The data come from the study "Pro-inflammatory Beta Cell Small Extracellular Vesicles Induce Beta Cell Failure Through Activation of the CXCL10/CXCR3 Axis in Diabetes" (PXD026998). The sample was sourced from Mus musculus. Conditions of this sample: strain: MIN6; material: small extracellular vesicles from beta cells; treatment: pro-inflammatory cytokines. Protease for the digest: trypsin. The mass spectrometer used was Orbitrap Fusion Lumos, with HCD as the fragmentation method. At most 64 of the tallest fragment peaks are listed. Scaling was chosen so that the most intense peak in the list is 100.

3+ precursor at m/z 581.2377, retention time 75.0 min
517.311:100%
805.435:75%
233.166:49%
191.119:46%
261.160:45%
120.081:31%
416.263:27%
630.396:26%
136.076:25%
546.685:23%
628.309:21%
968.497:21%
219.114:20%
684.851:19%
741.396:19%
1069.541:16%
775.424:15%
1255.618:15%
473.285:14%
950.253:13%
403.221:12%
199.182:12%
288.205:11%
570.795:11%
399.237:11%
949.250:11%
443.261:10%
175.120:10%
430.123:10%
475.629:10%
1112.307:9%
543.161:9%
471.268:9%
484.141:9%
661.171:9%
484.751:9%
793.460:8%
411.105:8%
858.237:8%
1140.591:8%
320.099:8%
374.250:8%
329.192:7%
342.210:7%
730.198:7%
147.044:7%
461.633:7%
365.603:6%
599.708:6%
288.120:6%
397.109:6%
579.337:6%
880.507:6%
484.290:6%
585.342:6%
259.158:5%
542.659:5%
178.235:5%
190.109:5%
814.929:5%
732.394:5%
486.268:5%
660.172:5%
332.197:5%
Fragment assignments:
y1	175.120
y2	288.205
y3	416.263
y4	517.311
y4²⁺	259.158
y5	630.396
y6	793.460
b2	219.114
b3	332.197
b5	660.172
b7	949.250
b8	1112.307
y3-NH3	399.237
a2	191.119
imm(F)	120.081
imm(Y)	136.076
Best hit: AFLDC(cam)C(cam)EYITQLR + an iron(III) ion in place of three protons (+52.911 Da) (site open) (good)
Protein match: Complement C3 (C3, Q2UVX4)
Location: 721-733
Organism: Bos taurus
Neutral mass: 1740.691 Da